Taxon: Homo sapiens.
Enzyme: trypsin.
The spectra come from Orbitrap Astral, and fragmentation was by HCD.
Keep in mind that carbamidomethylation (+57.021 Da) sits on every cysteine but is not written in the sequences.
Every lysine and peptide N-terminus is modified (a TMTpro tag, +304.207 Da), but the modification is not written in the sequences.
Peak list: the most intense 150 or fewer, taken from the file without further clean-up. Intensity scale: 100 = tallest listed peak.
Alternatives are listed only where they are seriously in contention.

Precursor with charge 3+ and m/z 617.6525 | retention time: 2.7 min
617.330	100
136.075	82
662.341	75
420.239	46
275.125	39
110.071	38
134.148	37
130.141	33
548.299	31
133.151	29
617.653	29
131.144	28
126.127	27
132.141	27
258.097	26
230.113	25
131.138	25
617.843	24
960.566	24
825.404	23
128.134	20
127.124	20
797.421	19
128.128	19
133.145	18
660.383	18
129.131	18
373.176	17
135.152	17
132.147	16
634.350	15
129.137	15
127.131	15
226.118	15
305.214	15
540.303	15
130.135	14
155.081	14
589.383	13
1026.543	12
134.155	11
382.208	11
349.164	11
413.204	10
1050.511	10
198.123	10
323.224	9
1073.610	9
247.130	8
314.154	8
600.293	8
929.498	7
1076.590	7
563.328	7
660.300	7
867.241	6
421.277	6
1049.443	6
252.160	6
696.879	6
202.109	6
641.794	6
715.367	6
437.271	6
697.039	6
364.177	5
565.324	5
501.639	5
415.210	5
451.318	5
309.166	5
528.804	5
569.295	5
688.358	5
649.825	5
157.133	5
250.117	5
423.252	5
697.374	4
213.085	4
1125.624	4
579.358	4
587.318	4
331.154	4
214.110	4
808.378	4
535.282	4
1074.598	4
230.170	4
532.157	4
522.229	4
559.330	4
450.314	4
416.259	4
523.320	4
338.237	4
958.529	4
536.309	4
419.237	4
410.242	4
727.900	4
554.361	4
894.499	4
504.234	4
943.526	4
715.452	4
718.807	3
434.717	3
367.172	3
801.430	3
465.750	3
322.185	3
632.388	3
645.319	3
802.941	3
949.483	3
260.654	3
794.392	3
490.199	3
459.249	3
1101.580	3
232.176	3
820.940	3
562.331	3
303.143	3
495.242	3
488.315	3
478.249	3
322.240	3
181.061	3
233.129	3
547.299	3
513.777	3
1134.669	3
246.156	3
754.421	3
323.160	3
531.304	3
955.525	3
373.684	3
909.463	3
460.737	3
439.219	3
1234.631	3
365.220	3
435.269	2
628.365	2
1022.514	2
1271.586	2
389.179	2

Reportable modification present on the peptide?
No.

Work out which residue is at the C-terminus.
Asparagine, written N.

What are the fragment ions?
230.113 is y2 +PN | 367.172 is y3 +H | 504.234 is y4 +H | 688.358 is y6 +AI | 801.430 is y7 +I | 929.498 is y9 +GA | 1026.543 is y10 +P | 513.777 is y10^2 | 420.239 is b1 +D | 548.299 is b2 +Q | 662.341 is b3 +N | 825.404 is b4 +Y | 1050.511 is b7 +PGA | 1234.631 is b9 +IA | 213.085 is y2-NH3 | 349.164 is y3-H2O | 600.293 is y5-NH3 | 645.319 is b3-NH3 | 808.378 is b4-NH3 | 634.350 is a3 | 1022.514 is a7 | 617.653 is precursor^3 | 155.081 is int. PG | 226.118 is int. PGA | 247.130 is int. HH-CO | 275.125 is int. HH | 322.185 is int. AIH | 389.179 is int. YPGA | 410.242 is int. PGAIA | 435.269 is int. IAIH | 523.320 is int. PGAIAI | 110.071 is immonium H | 136.075 is immonium Y | 305.214 is intact tag | 126.127 is tag reporter | 127.124 is tag reporter | 127.131 is tag reporter | 128.128 is tag reporter | 128.134 is tag reporter | 129.131 is tag reporter | 129.137 is tag reporter | 130.135 is tag reporter | 130.141 is tag reporter | 131.138 is tag reporter | 131.144 is tag reporter | 132.141 is tag reporter | 132.147 is tag reporter | 133.145 is tag reporter | 133.151 is tag reporter | 134.148 is tag reporter | 134.155 is tag reporter | 135.152 is tag reporter

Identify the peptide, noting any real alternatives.
1) DQNYPGAIAIHHPN - 99%